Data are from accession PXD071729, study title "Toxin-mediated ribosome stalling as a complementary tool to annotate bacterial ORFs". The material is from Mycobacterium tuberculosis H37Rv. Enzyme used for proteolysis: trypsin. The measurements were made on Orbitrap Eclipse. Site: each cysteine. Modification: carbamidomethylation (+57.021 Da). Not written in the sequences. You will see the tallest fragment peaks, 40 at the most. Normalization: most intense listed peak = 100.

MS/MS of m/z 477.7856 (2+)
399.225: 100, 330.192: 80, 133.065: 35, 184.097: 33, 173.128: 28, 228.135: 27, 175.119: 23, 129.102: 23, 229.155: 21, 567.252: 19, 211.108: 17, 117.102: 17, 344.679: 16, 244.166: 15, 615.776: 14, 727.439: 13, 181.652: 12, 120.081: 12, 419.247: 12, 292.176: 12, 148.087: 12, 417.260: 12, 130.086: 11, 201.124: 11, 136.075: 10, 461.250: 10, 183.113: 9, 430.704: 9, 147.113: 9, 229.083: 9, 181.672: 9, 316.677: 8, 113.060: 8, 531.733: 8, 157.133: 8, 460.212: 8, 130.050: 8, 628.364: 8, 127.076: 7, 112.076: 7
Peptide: VQVTKPPVS, fairly confident
Theoretical neutral mass: 953.5546 Da
Mass error: +2.2 ppm
From protein: Lipoarabinomannan carrier protein LprG (lprG, P9WK45)
Position in protein: 228-236
Labelled peaks: b_2-NH3 (211.108); b_2 (228.135); y_4 (399.225); y_8-H2O 2+ (419.247); y_6 (628.364); y_7 (727.439)